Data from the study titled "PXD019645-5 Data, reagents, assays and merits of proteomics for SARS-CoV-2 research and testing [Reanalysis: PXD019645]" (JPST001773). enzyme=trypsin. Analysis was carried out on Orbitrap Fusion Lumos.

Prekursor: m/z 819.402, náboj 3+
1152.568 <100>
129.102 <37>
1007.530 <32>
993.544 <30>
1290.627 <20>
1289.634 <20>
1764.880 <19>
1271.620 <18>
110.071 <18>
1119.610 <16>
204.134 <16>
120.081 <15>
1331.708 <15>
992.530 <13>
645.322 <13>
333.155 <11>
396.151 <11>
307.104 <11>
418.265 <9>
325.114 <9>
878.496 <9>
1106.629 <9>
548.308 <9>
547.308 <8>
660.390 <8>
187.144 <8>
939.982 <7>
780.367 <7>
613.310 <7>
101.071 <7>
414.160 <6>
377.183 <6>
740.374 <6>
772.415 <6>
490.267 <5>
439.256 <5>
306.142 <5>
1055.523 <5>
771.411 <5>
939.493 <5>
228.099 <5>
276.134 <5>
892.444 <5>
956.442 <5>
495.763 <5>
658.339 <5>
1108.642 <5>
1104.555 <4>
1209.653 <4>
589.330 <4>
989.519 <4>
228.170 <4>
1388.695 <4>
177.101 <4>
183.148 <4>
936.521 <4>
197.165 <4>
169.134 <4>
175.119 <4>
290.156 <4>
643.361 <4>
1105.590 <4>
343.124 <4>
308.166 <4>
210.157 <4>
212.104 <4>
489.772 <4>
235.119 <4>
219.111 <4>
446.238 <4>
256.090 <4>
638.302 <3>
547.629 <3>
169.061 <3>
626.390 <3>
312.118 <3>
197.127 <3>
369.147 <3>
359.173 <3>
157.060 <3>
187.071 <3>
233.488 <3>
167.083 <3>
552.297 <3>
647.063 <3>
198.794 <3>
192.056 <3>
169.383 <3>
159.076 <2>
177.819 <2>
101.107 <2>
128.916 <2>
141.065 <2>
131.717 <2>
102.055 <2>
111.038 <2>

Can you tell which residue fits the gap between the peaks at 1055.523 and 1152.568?
Here the gap is 97.045, a match for proline (P) with its residue mass of 97.053.

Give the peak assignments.
y1 = 175.12 | y3++ = 235.12 | y6 = 740.37 | y8 = 956.44 | y9 = 1055.52 | y10 = 1152.57 | y11 = 1289.63 | y11++ = 645.32 | y12 = 1388.70 | y16 = 1764.88 | y17++ = 939.49 | b2 = 187.07 | y11-H2O = 1271.62 | b2-H2O = 169.06 | b3-H2O = 256.09 | b4-H2O = 343.12 | b5-H2O = 414.16 | a1 = 102.06 | a2 = 159.08 | int(SAF) = 306.14 | int(SAFA) = 377.18 | immonium H = 110.07 | immonium F = 120.08 | y11 isotope = 1290.63

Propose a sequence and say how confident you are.
EGSSAFLSAFAVHPVSEGTLMYR
Estimated confidence: 99%
Runners-up: -